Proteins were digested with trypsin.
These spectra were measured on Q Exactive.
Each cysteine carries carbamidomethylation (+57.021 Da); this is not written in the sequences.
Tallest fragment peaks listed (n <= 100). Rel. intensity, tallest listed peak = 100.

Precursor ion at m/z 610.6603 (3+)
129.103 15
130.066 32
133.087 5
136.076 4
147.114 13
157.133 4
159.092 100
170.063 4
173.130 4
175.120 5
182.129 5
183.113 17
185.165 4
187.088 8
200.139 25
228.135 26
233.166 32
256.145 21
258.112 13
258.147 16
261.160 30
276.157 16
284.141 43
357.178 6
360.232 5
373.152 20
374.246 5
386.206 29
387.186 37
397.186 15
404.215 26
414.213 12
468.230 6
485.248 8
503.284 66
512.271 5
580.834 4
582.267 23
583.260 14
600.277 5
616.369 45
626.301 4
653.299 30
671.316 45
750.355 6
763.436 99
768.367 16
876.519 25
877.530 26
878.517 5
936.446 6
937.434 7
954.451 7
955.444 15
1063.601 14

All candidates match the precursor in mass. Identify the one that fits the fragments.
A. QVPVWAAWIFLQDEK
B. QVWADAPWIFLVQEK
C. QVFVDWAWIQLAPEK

Choice B, QVWADAPWIFLVQEK. b and y ions matched: 3 for A, 14 for B and 3 for C.

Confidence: 99%
Fragment ions: 159.092 imm(W), 763.436 y6, 503.284 y4, 671.316 b6, 616.369 y5, 284.141 int. PW, 387.186 y3-NH3, 130.066 y2-NH3²⁺, 233.166 int. IF-CO, 261.160 int. IF, 653.299 b6-H2O, 386.206 y3-H2O, 404.215 y3, 877.530 y7+i, 228.135 b2, 876.519 y7, 200.139 a2, 582.267 b5-H2O, 256.145 int. PW-CO, 373.152 int. WAD, 276.157 y2, 258.147 y2-H2O, 768.367 b7, 397.186 b3-NH3, 129.103 y1-H2O, 583.260 b5-NH3, 147.114 y1, 414.213 b3, 485.248 b4, 954.451 b8, 937.434 b8-NH3, 468.230 b4-NH3, 936.446 b8-H2O, 357.178 int. VQE, 750.355 b7-H2O, 600.277 b5, 360.232 int. FLV, 374.246 int. IFL